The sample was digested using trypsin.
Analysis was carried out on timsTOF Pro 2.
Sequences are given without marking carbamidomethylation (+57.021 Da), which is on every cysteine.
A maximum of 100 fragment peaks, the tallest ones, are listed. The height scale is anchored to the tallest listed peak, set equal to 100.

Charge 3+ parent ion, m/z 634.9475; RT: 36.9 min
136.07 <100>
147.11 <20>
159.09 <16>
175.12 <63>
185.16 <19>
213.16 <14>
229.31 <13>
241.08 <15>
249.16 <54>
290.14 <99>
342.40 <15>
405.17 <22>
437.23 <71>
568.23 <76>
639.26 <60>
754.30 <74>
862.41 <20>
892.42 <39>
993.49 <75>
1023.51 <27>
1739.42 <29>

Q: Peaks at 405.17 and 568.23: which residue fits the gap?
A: With a residue mass of 163.06, tyrosine (Y) matches the gap of 163.06.

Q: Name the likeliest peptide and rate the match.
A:
  LWHPTQEEQDAYDDR (99%)

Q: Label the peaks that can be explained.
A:
- imm. Y, 136.07
- imm. W, 159.09
- y1, 175.12
- y2, 290.14
- y3, 405.17
- b3, 437.23
- y4, 568.23
- y5, 639.26
- y6, 754.30
- b7, 892.42